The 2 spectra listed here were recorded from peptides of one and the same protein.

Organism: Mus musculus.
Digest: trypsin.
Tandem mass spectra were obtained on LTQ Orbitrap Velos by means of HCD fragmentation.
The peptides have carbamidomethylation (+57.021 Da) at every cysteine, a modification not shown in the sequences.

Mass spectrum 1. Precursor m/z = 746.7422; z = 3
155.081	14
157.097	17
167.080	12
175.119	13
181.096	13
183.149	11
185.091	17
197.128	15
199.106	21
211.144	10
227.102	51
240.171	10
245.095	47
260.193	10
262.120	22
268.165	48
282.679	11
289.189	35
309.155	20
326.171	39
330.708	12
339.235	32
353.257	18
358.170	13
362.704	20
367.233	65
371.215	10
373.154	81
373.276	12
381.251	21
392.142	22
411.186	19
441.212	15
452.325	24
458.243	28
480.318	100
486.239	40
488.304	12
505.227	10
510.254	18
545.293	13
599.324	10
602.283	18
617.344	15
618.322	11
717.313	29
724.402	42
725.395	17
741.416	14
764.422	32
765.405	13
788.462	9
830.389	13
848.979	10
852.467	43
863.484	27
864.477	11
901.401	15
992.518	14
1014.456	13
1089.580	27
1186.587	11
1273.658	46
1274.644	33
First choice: IPGIVPM(ox)QIPSPEVFEDLIK
Conf.: 0.99
Identified fragments:
  183.149 a2
  211.144 b2
  240.171 a3
  260.193 y2
  268.165 b3
  326.171 int. PEV
  353.257 a4
  367.233 int. PGIV
  373.154 int. PM(ox)Q
  373.276 y3
  381.251 b4
  392.142 int. FED
  411.186 int. PSPE
  452.325 a5
  480.318 b5
  486.239 int. PM(ox)QI
  488.304 y4
  505.227 int. EVFE
  510.254 int. PSPEV
  545.293 y9(2+)
  602.283 int. PEVFE
  617.344 y5
  724.402 b7
  764.422 y6
  788.462 b8-CH4SO
  852.467 b8
  863.484 y7
  992.518 y8
  1089.580 y9
  1273.658 y11

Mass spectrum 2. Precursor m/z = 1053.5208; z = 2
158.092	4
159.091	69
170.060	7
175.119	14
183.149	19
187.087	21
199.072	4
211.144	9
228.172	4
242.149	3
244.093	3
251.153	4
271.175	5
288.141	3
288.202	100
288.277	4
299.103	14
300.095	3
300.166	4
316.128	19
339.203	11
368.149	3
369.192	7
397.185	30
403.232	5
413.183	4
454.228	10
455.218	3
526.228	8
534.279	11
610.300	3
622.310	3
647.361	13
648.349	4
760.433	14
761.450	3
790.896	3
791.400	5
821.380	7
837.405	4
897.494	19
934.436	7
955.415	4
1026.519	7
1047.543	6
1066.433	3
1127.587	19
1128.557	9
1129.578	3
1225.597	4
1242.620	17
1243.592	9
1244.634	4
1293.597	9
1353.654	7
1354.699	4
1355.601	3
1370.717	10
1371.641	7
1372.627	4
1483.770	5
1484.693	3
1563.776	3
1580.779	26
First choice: (pyro)-QVWEPLQDTEHLIMDLR
Conf.: 0.99
Identified fragments:
  158.092 y1-NH3
  159.091 imm(W)
  175.119 y1
  183.149 int. PL-CO
  211.144 int. PL
  242.149 int. LQ
  244.093 int. QD
  271.175 y2-NH3
  288.202 y2
  316.128 int. WE
  339.203 int. PLQ
  369.192 a3
  397.185 b3
  403.232 y3
  413.183 int. WEP
  454.228 int. PLQD
  526.228 b4
  534.279 y4
  647.361 y5
  760.433 y6
  790.896 y13(2+)
  791.400 y13(2+) 13C
  897.494 y7
  1127.587 y9
  1225.597 y10-NH3
  1242.620 y10
  1353.654 y11-NH3
  1483.770 y12
  1563.776 y13-NH3
  1580.779 y13

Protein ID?
Retinol-binding protein 3 (Rbp3, P49194).

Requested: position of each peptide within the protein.
QVWEPLQDTEHLIMDLR (461-477), IPGIVPMQIPSPEVFEDLIK (1009-1028).

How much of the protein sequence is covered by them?
The coverage comes to 37 of 1234 residues, or 3%.